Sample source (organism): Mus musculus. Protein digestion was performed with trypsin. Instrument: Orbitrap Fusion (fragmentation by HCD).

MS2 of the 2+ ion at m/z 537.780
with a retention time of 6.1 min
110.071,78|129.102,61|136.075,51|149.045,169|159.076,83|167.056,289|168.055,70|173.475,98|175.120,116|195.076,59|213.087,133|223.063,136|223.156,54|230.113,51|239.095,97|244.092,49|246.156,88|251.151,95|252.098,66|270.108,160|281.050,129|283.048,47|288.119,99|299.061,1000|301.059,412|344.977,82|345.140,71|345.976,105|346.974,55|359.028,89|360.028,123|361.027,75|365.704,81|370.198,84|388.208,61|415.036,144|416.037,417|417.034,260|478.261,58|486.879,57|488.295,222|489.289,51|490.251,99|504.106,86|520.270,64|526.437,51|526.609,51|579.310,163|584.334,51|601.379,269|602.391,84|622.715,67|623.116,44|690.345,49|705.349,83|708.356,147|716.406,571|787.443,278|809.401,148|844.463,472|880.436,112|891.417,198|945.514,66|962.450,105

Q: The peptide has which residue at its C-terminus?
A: Arginine [R].

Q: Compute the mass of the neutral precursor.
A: (m/z − 1.00728) × 2 = 1073.545 Da.

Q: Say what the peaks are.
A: 175.120 y1 +R, 246.156 y2 +A, 488.295 y3 +K[+114.0429], 601.379 y4 +L, 716.406 y5 +D, 787.443 y6 +A, 844.463 y7 +G, 945.514 y8 +T, 288.119 b3 +[+42.0106]-STG, 213.087 b2-H2O, 270.108 b3-H2O, 230.113 int. TGA, 244.092 int. GAD, 345.140 int. TGAD

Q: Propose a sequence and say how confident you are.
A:
* [+42.0106]-STGADLK[+114.0429]AR (prob. 0.99)

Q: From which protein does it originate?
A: Probable small intestine urate exporter (Slc17a4, Q5NCM1), residues 2 to 10.

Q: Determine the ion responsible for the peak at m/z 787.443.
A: For m/z 787.443, the assignment is y6: the last 6 residues (ADLKAR), charge 1+.